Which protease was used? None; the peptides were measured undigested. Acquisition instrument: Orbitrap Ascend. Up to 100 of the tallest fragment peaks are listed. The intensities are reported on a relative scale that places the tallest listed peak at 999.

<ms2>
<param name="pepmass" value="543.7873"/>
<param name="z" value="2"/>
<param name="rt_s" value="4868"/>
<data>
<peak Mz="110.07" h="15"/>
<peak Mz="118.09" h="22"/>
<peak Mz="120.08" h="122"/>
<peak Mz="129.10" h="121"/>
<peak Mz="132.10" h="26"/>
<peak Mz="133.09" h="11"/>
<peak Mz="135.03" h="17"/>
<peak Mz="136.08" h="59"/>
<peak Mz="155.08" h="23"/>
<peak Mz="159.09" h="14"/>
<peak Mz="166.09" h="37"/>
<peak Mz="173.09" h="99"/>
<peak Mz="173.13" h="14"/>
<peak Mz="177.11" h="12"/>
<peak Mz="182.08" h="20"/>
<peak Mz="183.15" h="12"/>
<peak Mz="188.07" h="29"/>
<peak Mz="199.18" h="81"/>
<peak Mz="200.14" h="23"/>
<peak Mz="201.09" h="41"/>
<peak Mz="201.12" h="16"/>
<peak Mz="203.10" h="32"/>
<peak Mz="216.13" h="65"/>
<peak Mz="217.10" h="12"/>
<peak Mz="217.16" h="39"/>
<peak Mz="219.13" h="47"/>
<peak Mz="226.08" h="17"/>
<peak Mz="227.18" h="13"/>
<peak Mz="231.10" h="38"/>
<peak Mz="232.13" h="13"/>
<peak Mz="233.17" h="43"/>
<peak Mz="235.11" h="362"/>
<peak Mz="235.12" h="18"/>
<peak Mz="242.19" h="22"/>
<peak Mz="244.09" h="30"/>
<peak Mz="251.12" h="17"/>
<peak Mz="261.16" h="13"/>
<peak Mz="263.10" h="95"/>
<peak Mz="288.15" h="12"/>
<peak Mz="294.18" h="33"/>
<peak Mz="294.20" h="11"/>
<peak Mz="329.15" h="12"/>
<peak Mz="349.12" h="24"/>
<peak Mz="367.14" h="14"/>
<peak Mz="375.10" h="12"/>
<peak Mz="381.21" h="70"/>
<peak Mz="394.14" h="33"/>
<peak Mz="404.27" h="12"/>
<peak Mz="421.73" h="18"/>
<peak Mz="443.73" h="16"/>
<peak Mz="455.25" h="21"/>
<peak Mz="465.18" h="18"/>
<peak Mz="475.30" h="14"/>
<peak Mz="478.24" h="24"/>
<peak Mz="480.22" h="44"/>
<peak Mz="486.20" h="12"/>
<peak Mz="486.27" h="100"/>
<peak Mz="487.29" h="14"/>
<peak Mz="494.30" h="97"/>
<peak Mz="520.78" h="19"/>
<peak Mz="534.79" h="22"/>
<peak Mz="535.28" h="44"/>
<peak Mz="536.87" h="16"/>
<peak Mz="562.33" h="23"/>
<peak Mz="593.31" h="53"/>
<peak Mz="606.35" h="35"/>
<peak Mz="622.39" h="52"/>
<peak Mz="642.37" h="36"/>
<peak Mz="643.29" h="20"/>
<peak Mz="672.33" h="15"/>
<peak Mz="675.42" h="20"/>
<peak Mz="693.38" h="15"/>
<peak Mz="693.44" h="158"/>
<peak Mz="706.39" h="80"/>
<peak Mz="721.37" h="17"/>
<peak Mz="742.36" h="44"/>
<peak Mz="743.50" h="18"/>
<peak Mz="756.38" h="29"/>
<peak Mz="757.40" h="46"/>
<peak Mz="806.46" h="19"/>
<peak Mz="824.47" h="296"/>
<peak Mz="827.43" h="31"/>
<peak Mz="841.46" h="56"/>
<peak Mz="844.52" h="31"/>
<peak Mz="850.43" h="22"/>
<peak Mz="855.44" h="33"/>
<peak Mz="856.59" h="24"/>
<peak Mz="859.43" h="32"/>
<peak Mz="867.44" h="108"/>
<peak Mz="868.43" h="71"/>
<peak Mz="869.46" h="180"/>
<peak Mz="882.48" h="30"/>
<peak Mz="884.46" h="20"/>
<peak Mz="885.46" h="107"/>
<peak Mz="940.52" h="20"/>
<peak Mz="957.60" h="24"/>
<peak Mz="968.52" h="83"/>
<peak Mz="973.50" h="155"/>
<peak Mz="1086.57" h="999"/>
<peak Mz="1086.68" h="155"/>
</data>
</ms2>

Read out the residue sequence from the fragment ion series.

Given a precursor m/z of 543.7873 and a charge of 2+, the neutral mass equals 1085.560 Da.

y ions in order from the C-terminus, measured from water plus a proton (19.018):
y1 132.10: +113.08 = L/I
y2 219.13: +87.03 = S
y4 494.30: +275.17 = a gap that could be F + K
y5 622.39: +128.09 = K
y6 693.44: +71.05 = A
y7 824.47: +131.03 = M
Taking the last y ion from MH+ leaves 262.10 = a gap that could be D + F, or M + M

Stepping through the b ions from the N-terminus, beginning from a proton (1.007):
b2 263.10: +262.09 = a gap that could be D + F, or M + M
b3 394.14: +131.04 = M
b4 465.18: +71.04 = A
b6 721.37: +256.19 = a mass that would fit K + K
What is left from the last b ion to MH+ less water: 347.19 = a gap, not read here

Across the two ladders, b 721.37 to the complement of y 494.30: 128.10 = K
Across the two ladders, b 721.37 to the complement of y 219.13: 147.07 = F

Partial sequence: <262.09>MAKKFSL. Leu and Ile weigh the same, so both are written L.

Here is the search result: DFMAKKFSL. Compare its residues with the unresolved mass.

262.09: DF, 262.095 by calculation
The whole peptide comes to 1085.558 Da, against 1085.560 measured.

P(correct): 99%
Peak assignments:
m/z 132.10: y1
m/z 219.13: y2
m/z 494.30: y4
m/z 622.39: y5
m/z 693.44: y6
m/z 824.47: y7
m/z 486.27: y8^2
m/z 263.10: b2
m/z 394.14: b3
m/z 465.18: b4
m/z 721.37: b6
m/z 478.24: b8^2
m/z 201.12: y2-H2O
m/z 675.42: y6-H2O
m/z 806.46: y7-H2O
m/z 850.43: b7-H2O
m/z 235.11: a2
m/z 693.38: a6
m/z 534.79: precursor-H2O^2
m/z 535.28: precursor-NH3^2
m/z 1086.57: precursor
m/z 404.27: KKF internal
m/z 475.30: AKKF internal
m/z 120.08: imm F